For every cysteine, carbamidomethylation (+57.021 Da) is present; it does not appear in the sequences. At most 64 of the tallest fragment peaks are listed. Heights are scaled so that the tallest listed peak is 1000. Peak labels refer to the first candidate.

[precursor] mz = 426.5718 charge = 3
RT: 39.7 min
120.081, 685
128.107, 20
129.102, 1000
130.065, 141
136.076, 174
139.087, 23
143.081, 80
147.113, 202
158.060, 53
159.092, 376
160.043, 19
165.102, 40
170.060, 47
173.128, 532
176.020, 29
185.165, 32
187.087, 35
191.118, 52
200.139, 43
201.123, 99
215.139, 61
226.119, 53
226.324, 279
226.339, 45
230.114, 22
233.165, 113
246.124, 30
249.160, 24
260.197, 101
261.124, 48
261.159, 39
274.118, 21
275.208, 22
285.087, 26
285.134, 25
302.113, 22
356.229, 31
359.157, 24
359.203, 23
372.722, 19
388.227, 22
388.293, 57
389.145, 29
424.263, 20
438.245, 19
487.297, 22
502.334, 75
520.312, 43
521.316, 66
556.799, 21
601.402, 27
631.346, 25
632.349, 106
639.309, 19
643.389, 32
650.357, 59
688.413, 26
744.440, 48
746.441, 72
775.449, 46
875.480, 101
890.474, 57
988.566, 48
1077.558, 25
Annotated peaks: 147.113 = y1, 275.208 = y2, 388.293 = y3, 746.441 = y6, 875.480 = y7, 438.245 = y7²⁺, 988.566 = y8, 143.081 = b2, 129.102 = y1-H2O, 359.157 = internal TEQ, 120.081 = imm F
Call: AAFLETEQLKK
Reliability: 0.90
Next best: n/a
Elemental formula: C58H96N14O18; Explained intensity: 40%; Cleavages seen: 7 of 10; Protein: CD166 antigen (Alcam, O35112); Protein positions: 143-153; Observed mass: 1276.694 Da; Residues whose order the peaks leave open: T6-Q8
Likely co-fragmented peptide: AKWDSWNKLK (3+, m/z 425.90): 200.139 = b2, 260.197 = y2, 502.334 = y4, 688.413 = y5, 775.449 = y6, 890.474 = y7

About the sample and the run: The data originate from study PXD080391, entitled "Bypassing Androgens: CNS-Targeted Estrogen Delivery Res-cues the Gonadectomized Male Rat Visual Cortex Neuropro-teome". Sample source (organism): Rattus norvegicus. Sample conditions: strain: Brown Norway; material: visual cortex. The protease used was trypsin. Instrument = Orbitrap Exploris 480.